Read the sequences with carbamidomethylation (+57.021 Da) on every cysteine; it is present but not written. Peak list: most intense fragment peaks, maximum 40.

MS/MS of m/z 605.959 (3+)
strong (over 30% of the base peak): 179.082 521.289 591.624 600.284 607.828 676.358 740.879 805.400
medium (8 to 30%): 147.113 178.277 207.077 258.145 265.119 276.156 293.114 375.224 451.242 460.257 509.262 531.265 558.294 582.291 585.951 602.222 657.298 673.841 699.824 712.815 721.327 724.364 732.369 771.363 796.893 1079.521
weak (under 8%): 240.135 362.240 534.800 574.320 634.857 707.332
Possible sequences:
  [Carbamyl]-YEEHVREQQAQVEK (favoured)
What each peak is: 147.113 y1, 179.082 a1, 207.077 b1, 258.145 y2-H2O, 276.156 y2, 375.224 y3, 451.242 y11^3+, 558.294 y9^2+, 574.320 y5, 600.284 precursor-NH3^3+, 602.222 b4, 607.828 y10^2+, 657.298 b10^2+, 676.358 y11^2+, 712.815 b11-NH3^2+, 721.327 b11^2+, 732.369 y12-NH3^2+, 740.879 y12^2+, 796.893 y13-NH3^2+, 805.400 y13^2+

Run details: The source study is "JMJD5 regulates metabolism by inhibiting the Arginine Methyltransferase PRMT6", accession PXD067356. Species in the dataset: Homo sapiens and Mus musculus. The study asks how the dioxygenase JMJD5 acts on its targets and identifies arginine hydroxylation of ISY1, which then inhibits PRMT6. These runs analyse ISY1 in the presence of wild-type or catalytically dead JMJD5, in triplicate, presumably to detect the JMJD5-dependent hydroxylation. Sample conditions: genotype: JMJD5 wild type. Enzymatic digestion was performed using trypsin. The mass spectrometer used was Orbitrap Fusion Lumos, with HCD as the fragmentation method.